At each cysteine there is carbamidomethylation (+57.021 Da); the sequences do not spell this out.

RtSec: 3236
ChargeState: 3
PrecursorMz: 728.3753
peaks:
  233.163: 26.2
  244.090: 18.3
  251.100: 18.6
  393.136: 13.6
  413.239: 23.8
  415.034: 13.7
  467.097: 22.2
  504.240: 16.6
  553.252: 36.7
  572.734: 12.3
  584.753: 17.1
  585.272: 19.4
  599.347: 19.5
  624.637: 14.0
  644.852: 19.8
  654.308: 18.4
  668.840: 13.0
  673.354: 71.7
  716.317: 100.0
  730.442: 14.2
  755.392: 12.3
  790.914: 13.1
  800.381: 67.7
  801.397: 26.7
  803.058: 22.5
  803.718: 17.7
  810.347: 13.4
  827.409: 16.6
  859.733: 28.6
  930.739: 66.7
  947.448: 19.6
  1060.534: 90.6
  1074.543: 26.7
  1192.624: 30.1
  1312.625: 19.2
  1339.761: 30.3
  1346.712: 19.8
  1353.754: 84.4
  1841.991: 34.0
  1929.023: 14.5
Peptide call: EVIVHRPGTEIDYAMISPR
Estimated probability: 60%
Could also be: other [40%]
Observed mass: 2182.104 Da
Labelled peaks: 755.39 b13++; 790.91 b14++; 1346.71 b12

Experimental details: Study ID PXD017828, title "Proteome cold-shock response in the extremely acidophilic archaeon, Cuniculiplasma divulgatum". The sample originates from Cuniculiplasma divulgatum. The study asks how the acidophilic archaeon Cuniculiplasma divulgatum responds to a short cold shock. Triplicate exponential cultures grown at 37 °C were split; one half was placed at 0 °C for 3 h while the other half stayed at 37 °C, and intracellular proteomes were compared by label-free quantification. Sample details: strain: S5 (JCM 30642T); material: cells; medium: modified DSMZ medium 88. Cleavage enzyme: trypsin.